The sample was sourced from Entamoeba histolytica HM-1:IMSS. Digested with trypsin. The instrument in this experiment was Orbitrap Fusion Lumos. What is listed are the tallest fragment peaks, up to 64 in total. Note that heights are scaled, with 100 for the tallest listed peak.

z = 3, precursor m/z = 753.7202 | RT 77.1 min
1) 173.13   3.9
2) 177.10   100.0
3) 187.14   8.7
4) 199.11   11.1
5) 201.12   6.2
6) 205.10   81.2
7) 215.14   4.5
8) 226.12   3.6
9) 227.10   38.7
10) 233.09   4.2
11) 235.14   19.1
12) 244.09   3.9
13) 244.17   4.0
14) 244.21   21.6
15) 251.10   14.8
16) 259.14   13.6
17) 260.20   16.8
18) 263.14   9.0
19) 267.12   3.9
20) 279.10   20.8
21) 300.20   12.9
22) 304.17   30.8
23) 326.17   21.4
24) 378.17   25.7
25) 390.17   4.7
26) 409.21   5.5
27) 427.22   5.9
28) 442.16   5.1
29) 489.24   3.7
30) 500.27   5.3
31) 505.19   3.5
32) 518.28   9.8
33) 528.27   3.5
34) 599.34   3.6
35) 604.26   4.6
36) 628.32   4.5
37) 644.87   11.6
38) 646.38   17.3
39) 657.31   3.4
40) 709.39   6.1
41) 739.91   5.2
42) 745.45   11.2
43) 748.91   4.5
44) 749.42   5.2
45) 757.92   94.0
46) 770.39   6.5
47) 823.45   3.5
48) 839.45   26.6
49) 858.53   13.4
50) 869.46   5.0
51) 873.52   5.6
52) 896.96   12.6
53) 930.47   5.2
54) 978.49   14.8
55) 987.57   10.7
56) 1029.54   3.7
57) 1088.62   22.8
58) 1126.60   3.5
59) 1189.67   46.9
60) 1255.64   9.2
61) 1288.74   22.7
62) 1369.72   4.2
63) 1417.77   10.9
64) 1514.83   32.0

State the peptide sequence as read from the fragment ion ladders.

The precursor, m/z 753.7202 with charge state 3+, has neutral mass 2258.139 Da.

Here is the y series, read from the C-terminus and starting from water plus a proton (19.018):
y2 260.20: +241.18 = perhaps K + L/I (order unknown)
y4 518.28: +258.08 = a mass that would fit E + E
y5 646.38: +128.10 = K
y6 745.45: +99.07 = V
y7 858.53: +113.08 = L/I
y8 987.57: +129.04 = E
y9 1088.62: +101.05 = T
y10 1189.67: +101.05 = T
y11 1288.74: +99.07 = V
y12 1417.77: +129.03 = E
y13 1514.83: +97.06 = P
Taking the last y ion from MH+ leaves 744.32 = an unassigned stretch

b ions read from the N-terminal end; the starting point is a proton (1.007):
b2 205.10: +204.09 = perhaps F + G (order unknown)
b3 304.17: +99.07 = V

Between the cleavages of b 304.17 and y 1514.83, by the precursor mass: 441.15 = an unassigned stretch

The steps fix [204.09 Da]V[441.15 Da]PEVTTELVK[258.08 Da][241.18 Da], where a mass stands for residues that they leave open. L is written for L/I.

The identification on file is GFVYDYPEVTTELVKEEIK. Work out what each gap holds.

204.09 = GF (calculated 204.090)
441.15 = YDY (calculated 441.154)
258.08 = EE (calculated 258.085)
241.18 = IK (calculated 241.179)
The peptide's calculated mass is 2258.136 Da.

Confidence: near certain, 99%
Annotated peaks: 260.20 [y2] | 518.28 [y4] | 646.38 [y5] | 745.45 [y6] | 858.53 [y7] | 987.57 [y8] | 1088.62 [y9] | 1189.67 [y10] | 1288.74 [y11] | 644.87 [y11^2] | 1417.77 [y12] | 709.39 [y12^2] | 1514.83 [y13] | 757.92 [y13^2] | 839.45 [y14^2] | 896.96 [y15^2] | 978.49 [y16^2] | 205.10 [b2] | 304.17 [b3] | 500.27 [y4-H2O] | 748.91 [y13-H2O^2] | 177.10 [a2] | 173.13 [internal-VT-CO] | 199.11 [internal-PE-CO] | 201.12 [internal-VT] | 227.10 [internal-PE] | 235.14 [internal-VY-CO] | 251.10 [internal-YD-CO] | 263.14 [internal-VY] | 279.10 [internal-YD] | 326.17 [internal-PEV] | 378.17 [internal-VYD] | 390.17 [internal-YPE] | 427.22 [internal-PEVT] | 442.16 [internal-YDY] | 489.24 [internal-YPEV] | 505.19 [internal-DYPE] | 528.27 [internal-PEVTT] | 657.31 [internal-PEVTTE] | 749.42 [y13-H2O^2 iso1]